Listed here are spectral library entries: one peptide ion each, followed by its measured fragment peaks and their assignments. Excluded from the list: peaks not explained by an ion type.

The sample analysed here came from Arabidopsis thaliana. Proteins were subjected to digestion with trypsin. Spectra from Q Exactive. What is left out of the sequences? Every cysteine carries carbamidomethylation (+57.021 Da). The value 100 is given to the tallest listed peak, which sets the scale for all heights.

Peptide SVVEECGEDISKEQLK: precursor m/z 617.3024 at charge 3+
129.103 Th, 11 y1-H2O+
130.087 Th, 7 y1-NH3+
133.044 Th, 6 imm(C(cam))
147.114 Th, 12 y1+
159.114 Th, 100 a2+
187.109 Th, 42 b2+
201.124 Th, 21 int IS
229.119 Th, 21 int VE
259.093 Th, 3 int EE
260.198 Th, 8 y2+
272.072 Th, 4 int EC-H2O
286.177 Th, 4 b3+
290.081 Th, 3 int EC
302.100 Th, 4 int GED
347.103 Th, 5 int ECG
358.162 Th, 5 int VEE
388.256 Th, 3 y3+
462.133 Th, 6 int CGED
517.301 Th, 8 y4+
573.805 Th, 7 y10++
645.396 Th, 4 y5+
653.822 Th, 18 y11++
709.339 Th, 11 y12-H2O++
718.342 Th, 12 y12++
732.429 Th, 21 y6+
773.859 Th, 9 y13-H2O++
782.865 Th, 13 y13++
832.399 Th, 15 y14++
845.514 Th, 10 y7+
960.541 Th, 13 y8+
1089.592 Th, 5 y9+
1146.602 Th, 17 y10+
1306.635 Th, 6 y11+
Reliability: confident, 99%

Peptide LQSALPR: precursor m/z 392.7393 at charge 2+
158.093 Th, 2 y1-NH3+
159.077 Th, 1 int SA
175.120 Th, 9 y1+
214.156 Th, 2 a2+
225.125 Th, 10 b2-NH3+
242.152 Th, 12 b2+
255.147 Th, 26 y2-NH3+
272.173 Th, 18 y2+
327.192 Th, 11 y6-H2O++
368.231 Th, 2 y3-NH3+
385.259 Th, 5 y3+
456.296 Th, 11 y4+
525.318 Th, 2 y5-H2O+
543.328 Th, 100 y5+
653.377 Th, 3 y6-H2O+
654.361 Th, 21 y6-NH3+
671.386 Th, 14 y6+
Reliability: confident, 99%

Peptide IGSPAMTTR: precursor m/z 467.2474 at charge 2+
141.103 Th, 15 int PA-CO
143.118 Th, 11 a2+
145.061 Th, 4 int GS
157.098 Th, 5 int SP-CO
167.082 Th, 8 int SP-H2O
169.098 Th, 16 int PA
171.114 Th, 55 b2+
175.120 Th, 16 y1+
185.093 Th, 8 int SP
238.120 Th, 24 int SPA-H2O
240.135 Th, 3 b3-H2O+
256.130 Th, 3 int SPA
258.145 Th, 9 b3+
276.169 Th, 3 y2+
338.678 Th, 57 y6++
360.190 Th, 4 y3-NH3+
373.189 Th, 10 y7-H2O++
377.215 Th, 21 y3+
401.700 Th, 5 y8-H2O++
491.235 Th, 4 y4-NH3+
508.257 Th, 73 y4+
579.295 Th, 74 y5+
659.327 Th, 3 y6-NH3+
676.348 Th, 93 y6+
763.377 Th, 31 y7+
802.387 Th, 11 y8-H2O+
803.369 Th, 3 y8-NH3+
820.404 Th, 100 y8+
Reliability: confident, 99%

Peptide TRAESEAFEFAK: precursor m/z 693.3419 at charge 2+
120.082 Th, 98 imm(F)
129.103 Th, 49 y1-H2O+
130.087 Th, 35 y1-NH3+
147.114 Th, 61 y1+
200.140 Th, 10 y2-H2O+
201.124 Th, 8 y2-NH3+
218.151 Th, 41 y2+
241.131 Th, 9 b2-NH3+
277.120 Th, 12 int FE
365.221 Th, 26 y3+
373.180 Th, 8 b7++
446.712 Th, 7 b8++
674.316 Th, 16 b6+
745.352 Th, 37 b7+
864.422 Th, 11 a8+
892.421 Th, 31 b8+
993.468 Th, 20 a9+
1021.464 Th, 100 b9+
1128.522 Th, 7 y10+
1140.543 Th, 17 a10+
1168.535 Th, 26 b10+
1211.578 Th, 21 a11+
1239.570 Th, 23 b11+
Reliability: confident, 99%